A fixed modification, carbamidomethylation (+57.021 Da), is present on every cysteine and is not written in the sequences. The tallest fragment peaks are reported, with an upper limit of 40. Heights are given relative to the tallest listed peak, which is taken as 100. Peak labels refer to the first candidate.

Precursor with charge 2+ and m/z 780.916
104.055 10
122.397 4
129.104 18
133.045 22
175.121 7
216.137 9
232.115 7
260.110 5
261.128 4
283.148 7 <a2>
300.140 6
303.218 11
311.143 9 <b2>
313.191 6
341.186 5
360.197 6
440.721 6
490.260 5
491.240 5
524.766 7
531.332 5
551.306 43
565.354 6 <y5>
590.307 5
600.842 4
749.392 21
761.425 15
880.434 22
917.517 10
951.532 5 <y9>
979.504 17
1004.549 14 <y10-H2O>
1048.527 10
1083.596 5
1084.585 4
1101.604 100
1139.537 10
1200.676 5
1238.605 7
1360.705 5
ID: YFVEAGTDIPAHIK (confidence 0.60)

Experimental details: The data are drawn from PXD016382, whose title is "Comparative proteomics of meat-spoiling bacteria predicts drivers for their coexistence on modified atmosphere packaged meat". Sample conditions: material: bacterial cells; medium: meat simulation medium; time: exponential growth phase. Proteolysis: trypsin. The fragmentation method was HCD, and the measurements were made on Q Exactive HF-X.